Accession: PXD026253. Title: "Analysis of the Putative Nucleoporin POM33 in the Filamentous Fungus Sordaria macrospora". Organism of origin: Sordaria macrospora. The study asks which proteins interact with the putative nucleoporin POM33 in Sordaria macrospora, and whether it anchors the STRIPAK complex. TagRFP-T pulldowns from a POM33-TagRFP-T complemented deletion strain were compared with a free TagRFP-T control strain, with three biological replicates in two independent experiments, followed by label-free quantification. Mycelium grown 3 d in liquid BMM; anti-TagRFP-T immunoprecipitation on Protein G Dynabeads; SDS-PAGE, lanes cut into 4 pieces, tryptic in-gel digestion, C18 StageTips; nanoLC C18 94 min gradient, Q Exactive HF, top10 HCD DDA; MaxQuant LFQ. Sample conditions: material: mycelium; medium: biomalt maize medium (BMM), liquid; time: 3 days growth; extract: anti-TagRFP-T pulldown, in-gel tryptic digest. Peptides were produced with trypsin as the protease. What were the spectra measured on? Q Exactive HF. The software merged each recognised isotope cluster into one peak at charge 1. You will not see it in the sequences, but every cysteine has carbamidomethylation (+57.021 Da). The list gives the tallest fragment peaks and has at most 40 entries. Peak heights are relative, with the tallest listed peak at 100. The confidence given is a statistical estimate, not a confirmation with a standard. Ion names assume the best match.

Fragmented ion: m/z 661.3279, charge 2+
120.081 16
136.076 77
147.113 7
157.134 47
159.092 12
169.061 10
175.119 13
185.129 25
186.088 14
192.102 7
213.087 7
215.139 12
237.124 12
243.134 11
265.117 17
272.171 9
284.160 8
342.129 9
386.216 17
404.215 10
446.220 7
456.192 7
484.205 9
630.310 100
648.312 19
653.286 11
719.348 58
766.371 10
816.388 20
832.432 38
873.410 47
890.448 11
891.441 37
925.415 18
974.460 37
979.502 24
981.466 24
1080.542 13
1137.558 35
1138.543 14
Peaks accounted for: 147.113 (y1 +K); 404.215 (y4 +DAA); 630.310 (y6 +PE); 816.388 (y7 +W); 873.410 (y8 +G); 974.460 (y9 +T); 185.129 (b2 +AL); 157.134 (a2); 237.124 (internal-YT-CO); 265.117 (internal-YT); 342.129 (internal-PED); 484.205 (internal-PEDAA); 136.076 (immonium Y); 159.092 (immonium W)
Putative peptide: ALYTGWPEDAAK
Conf.: almost certain
Next best: nothing close
Monoisotopic mass: 1320.6350 Da; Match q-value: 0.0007; Source protein: Major facilitator superfamily (MFS) profile domain-containing protein (SMACR_08346, A0A8S8ZNA1); Location: 468-479; Organism: Sordaria macrospora; Neutral mass: 1320.641 Da; Peptide ends: one end was not made by the enzyme; Stretches of unproven order: A1-L2, P7-E8, D9-A11